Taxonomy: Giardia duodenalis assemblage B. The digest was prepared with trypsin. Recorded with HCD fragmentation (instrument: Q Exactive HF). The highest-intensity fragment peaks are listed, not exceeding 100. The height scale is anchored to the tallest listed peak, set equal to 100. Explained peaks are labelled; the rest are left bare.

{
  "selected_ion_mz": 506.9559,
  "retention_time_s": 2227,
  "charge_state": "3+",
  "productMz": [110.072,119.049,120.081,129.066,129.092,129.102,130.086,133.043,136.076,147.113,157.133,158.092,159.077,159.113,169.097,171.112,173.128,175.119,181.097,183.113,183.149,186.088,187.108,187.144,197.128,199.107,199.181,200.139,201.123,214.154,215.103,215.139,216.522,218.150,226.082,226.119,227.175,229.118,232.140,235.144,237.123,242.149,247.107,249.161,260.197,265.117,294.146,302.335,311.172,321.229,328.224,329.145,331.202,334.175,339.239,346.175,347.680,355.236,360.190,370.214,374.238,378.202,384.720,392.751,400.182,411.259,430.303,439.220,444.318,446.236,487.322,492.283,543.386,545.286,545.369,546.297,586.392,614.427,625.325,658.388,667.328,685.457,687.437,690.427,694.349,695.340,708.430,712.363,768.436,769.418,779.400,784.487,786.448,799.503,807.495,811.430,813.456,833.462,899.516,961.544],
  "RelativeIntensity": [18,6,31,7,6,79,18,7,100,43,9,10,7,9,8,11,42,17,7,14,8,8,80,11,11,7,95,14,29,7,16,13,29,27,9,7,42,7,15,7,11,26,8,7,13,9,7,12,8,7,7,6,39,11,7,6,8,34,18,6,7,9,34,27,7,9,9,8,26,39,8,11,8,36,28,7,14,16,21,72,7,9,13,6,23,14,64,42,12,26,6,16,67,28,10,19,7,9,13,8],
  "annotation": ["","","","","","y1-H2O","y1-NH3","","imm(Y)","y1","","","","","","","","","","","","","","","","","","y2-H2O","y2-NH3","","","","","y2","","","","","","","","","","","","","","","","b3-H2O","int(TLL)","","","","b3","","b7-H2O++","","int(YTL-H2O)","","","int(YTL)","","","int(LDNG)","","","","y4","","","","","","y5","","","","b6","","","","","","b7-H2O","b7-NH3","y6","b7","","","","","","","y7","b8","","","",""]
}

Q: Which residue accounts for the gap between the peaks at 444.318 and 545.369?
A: Peak-to-peak difference 101.051; matches threonine (T), residue mass 101.048.

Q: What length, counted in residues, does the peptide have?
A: Residue count: 14.

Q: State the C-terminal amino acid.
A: The residue is lysine (K).

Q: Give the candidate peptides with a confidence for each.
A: {"KPLDNGSVYTLLAK": "confident, 99%"}

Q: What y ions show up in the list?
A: y1, y2, y4, y5, y6 and y7.

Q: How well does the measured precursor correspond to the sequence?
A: m/z (calc) = 506.9557; error = +0.3 ppm.

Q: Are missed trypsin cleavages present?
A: It has none.

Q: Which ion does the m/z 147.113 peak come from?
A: m/z: 147.113 | Ion: y1 | Description: the last residue (K), charge 1+